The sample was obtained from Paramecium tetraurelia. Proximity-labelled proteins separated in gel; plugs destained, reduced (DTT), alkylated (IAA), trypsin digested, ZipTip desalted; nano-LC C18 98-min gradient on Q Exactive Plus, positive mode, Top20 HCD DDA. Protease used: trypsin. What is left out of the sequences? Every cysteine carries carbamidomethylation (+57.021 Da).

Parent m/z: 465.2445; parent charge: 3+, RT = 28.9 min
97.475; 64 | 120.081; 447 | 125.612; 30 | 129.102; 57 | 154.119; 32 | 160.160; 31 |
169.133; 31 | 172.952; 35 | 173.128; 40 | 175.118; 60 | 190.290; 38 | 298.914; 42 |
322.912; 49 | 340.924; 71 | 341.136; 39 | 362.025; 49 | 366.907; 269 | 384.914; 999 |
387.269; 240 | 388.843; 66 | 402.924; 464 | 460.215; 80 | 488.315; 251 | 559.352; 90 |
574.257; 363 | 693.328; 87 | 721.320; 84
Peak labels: 175.118 -> y1 +R | 387.269 -> y3 +VL | 488.315 -> y4 +T | 559.352 -> y5 +A | 460.215 -> b4 | 574.257 -> b5 +N | 721.320 -> b6 +F | 693.328 -> a6 | 120.081 -> immonium F
Match: RTDSNFNATVLR - 0.99
Chemical formula: C58H96N20O20; Error: +0.5 ppm; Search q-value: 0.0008